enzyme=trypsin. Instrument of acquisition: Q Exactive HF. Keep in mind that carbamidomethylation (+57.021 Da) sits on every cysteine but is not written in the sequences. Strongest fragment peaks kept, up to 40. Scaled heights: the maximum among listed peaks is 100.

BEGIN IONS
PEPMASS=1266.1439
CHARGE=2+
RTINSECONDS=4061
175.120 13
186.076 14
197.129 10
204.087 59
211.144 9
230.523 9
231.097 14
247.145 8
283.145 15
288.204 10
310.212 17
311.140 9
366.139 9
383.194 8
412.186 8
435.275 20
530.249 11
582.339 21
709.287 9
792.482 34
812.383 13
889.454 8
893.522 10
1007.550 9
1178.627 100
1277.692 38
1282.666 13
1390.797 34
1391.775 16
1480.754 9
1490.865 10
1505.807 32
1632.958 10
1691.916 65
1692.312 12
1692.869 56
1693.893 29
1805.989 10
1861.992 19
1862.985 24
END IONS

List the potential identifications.
FYTEEGIWDLVGNNTPIFFIR, 0.99

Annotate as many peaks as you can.
175.12 = y1 +R, 288.20 = y2 +I, 435.28 = y3 +F, 582.34 = y4 +F, 792.48 = y6 +PI, 893.52 = y7 +T, 1007.55 = y8 +N, 1178.63 = y10 +GN, 1277.69 = y11 +V, 1390.80 = y12 +L, 1505.81 = y13 +D, 1691.92 = y14 +W, 1861.99 = y16 +GI, 311.14 = b2 +FY, 412.19 = b3 +T, 709.29 = b6-H2O, 283.15 = a2, 211.14 = int(PI), 231.10 = int(TE), 1862.99 = y16 iso1

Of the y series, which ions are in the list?
y1, y2, y3, y4, y6, y7, y8, y10, y11, y12, y13, y14 and y16.

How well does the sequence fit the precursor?
Since the calculated m/z is 1266.1339, the error works out to +7.9 ppm.

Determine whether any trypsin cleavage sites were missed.
Missed cleavages: none.

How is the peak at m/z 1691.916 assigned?
The identity of the m/z 1691.916 peak is y14: the last 14 residues (WDLVGNNTPIFFIR), charge 1+.